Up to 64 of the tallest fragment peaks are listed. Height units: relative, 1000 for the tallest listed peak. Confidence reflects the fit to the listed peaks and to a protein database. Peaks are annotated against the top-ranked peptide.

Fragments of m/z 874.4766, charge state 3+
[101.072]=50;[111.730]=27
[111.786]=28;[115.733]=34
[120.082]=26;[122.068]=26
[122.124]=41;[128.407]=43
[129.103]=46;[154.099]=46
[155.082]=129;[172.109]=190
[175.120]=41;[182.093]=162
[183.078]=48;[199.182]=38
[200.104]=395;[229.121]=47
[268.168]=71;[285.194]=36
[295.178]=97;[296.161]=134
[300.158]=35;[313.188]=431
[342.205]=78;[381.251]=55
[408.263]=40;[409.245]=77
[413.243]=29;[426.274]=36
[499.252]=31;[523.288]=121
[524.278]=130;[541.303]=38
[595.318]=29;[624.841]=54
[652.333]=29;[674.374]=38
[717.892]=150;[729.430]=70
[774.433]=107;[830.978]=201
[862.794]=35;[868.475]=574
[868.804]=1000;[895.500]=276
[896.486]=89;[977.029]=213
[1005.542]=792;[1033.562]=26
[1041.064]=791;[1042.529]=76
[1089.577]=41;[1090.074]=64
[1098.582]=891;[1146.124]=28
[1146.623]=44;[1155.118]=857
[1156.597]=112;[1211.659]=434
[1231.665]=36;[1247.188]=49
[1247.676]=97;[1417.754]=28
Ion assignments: y_1 +R (175.120) | y_7 (729.430) | y_11++ (624.841) | y_12++ +V (674.374) | y_13++ +S (717.892) | y_14++ +I (774.433) | y_15++ +L (830.978) | y_16++ +E (895.500) | y_17++ +Y (977.029) | y_18++ +G (1005.542) | y_19++ +A (1041.064) | y_20++ +D (1098.582) | y_21++ +L (1155.118) | y_22++ +I (1211.659) | y_23++ +A (1247.188) | b_2 +QA (200.104) | b_3 +I (313.188) | b_4 +L (426.274) | b_5 +D (541.303) | y_13-NH3 (1417.754) | y_20-H2O++ (1089.577) | b_2-H2O (182.093) | b_2-NH3 (183.078) | b_3-H2O (295.178) | b_3-NH3 (296.161) | b_4-H2O (408.263) | b_4-NH3 (409.245) | b_5-H2O (523.288) | b_5-NH3 (524.278) | b_6-NH3 (595.318) | b_7-NH3 (652.333) | a_1 (101.072) | a_2 (172.109) | a_3 (285.194) | parent-H2O+++ (868.475) | parent-NH3+++ (868.804) | internal LD (229.121) | internal LDA (300.158) | internal ILD (342.205) | internal AILD (413.243) | Imm-F (120.082) | y_20-H2O++ isotope (1090.074)
Match: QAILDAGYELISVFTRDELVAAAR
Reliability: 0.99
Monoisotopic mass: 2620.3861 Da
Source protein: Orotate phosphoribosyltransferase (pyrE, Q727B2)
Taxon: Nitratidesulfovibrio vulgaris
Precursor neutral mass: 2620.408 Da

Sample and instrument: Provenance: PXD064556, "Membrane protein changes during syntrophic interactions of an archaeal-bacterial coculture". The study covers Nitratidesulfovibrio vulgaris str. Hildenborough and Methanococcus maripaludis S2. Conditions of this sample: material: whole cells; medium: CCMA medium, anaerobic, 37 °C; time: stationary phase. Proteolysis: trypsin. Setup: Orbitrap Exploris 480, HCD.